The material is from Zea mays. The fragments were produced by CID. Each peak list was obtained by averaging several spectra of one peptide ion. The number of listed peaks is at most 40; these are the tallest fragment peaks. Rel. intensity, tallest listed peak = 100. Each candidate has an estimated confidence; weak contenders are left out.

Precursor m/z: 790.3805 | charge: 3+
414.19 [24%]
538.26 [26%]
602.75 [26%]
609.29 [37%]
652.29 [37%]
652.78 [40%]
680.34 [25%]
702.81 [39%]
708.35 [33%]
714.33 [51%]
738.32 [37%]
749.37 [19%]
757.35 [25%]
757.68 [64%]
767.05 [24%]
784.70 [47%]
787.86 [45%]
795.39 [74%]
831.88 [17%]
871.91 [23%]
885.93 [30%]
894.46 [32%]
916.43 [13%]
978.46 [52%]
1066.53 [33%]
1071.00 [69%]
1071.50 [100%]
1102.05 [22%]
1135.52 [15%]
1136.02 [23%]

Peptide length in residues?
Peptide length = 22 residues.

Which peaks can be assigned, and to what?
- 538.26: y4
- 609.29: y5 +A
- 708.35: y6 +V
- 795.39: y7 +S
- 894.46: y8 +V
- 1066.53: y10 +TA
- 680.34: y13(2+) +GHV
- 978.46: y18(2+)
- 1071.00: y20(2+) +GQ
- 714.33: y20(3+)
- 1135.52: y21(2+) +E
- 757.35: y21(3+)
- 414.19: b4
- 602.75: b11(2+)
- 652.29: b12(2+) +V
- 702.81: b13(2+) +T
- 738.32: b14(2+) +A
- 787.86: b15(2+) +V
- 916.43: b18(2+) +SVA
- 871.91: b17-H2O(2+)
- 784.70: precursor-NH3(3+)
- 652.78: b12(2+) M+1
- 757.68: y21(3+) M+1
- 1071.50: y20(2+) M+1
- 1136.02: y21(2+) M+1

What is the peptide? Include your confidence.
VEGQGESWHGHVTAVSVASEFR (99%)